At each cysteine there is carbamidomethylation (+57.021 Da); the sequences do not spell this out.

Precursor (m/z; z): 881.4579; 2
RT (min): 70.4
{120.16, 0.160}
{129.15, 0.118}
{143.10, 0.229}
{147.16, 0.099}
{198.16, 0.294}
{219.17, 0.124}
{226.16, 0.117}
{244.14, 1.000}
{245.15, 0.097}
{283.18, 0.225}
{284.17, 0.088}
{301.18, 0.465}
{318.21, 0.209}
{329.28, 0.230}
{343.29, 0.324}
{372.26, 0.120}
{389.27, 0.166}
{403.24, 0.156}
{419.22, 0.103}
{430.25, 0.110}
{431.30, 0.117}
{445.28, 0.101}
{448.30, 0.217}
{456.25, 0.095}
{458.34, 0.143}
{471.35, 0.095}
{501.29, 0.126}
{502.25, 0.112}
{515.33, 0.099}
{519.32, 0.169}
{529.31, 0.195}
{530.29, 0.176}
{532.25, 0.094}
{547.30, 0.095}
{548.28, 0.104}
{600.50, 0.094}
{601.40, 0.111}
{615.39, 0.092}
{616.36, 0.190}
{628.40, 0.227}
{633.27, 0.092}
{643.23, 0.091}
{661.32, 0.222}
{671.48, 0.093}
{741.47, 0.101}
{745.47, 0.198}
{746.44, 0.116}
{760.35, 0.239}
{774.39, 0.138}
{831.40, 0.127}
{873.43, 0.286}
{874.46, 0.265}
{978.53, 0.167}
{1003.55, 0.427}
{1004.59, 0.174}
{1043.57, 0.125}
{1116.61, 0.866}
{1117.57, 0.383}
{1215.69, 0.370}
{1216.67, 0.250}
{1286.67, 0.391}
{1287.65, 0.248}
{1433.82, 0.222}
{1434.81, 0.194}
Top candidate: GTGIFAVLEEECIVPK [99%]
Mods: only the fixed ones
Molecular formula: C79H128N18O25S
Theoretical neutral mass: 1760.9019 Da
Precursor mass error: -0.4 ppm
Share of listed intensity explained: 65%
Bonds covered: 12 of 15
Measured neutral mass: 1760.901 Da
Stretches of unproven order: G1-I4
Ion assignments:
y1+ 147.16
y2+ 244.14
y3+ 343.29
y4+ 456.25
y5+ 616.36
y6+ 745.47
y7+ 874.46
y8+ 1003.55
y9+ 1116.61
y10+ 1215.69
y11+ 1286.67
y12+ 1433.82
b4+ 329.28
b6+ 547.30
y1-H2O+ 129.15
y2-H2O+ 226.16
b3-H2O+ 198.16
b5-H2O+ 458.34
b6-H2O+ 529.31
b7-H2O+ 628.40
b8-H2O+ 741.47
a4+ 301.18
a5+ 448.30
a6+ 519.32
F immonium 120.16
y6+ 13C 746.44
y8+ 13C 1004.59
y9+ 13C 1117.57
y10+ 13C 1216.67
y11+ 13C 1287.65
y12+ 13C 1434.81

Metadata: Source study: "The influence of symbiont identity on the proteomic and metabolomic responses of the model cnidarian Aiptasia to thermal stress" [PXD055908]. Sample from Exaiptasia diaphana. Proteolysis: trypsin. Spectra were acquired by HCD fragmentation; the instrument was Orbitrap Fusion Lumos. Fragment tolerance: 0.5 m/z.